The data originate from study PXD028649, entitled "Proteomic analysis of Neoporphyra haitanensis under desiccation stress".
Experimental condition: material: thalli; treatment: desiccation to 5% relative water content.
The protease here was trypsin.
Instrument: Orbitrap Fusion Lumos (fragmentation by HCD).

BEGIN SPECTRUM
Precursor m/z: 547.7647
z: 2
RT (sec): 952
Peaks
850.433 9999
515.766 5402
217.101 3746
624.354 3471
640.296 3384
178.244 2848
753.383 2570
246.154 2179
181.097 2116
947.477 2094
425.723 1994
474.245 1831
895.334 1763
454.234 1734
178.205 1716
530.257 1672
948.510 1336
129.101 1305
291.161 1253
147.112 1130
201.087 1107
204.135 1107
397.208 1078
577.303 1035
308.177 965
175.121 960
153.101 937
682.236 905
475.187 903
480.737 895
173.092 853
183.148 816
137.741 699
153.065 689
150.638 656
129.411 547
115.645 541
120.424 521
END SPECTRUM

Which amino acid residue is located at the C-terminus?
K, lysine.

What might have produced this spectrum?
M(+15.99)PPLADYSGK, near certain, 99%

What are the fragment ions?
{"129.101": "y1-H2O", "147.112": "y1", "181.097": "b2-CH4SO", "204.135": "y2", "217.101": "a2", "291.161": "y3", "397.208": "internal PLAD", "425.723": "y8++", "454.234": "y4", "474.245": "y9++", "515.766": "p-CH4SO++", "577.303": "b6-CH4SO", "640.296": "y6", "753.383": "y7", "850.433": "y8", "947.477": "y9"}

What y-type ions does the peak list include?
y1, y2, y3, y4, y6, y7, y8 and y9.

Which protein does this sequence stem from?
Uncharacterized protein (I4F81_009611, A0ACC3CBD7, Pyropia yezoensis), residues 114 to 123.

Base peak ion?
The signal at m/z 850.433 corresponds to y8, namely the last 8 residues (PLADYSGK), charge 1+.

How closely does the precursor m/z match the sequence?
m/z calculated: 547.7630. Resulting error: +3.1 ppm.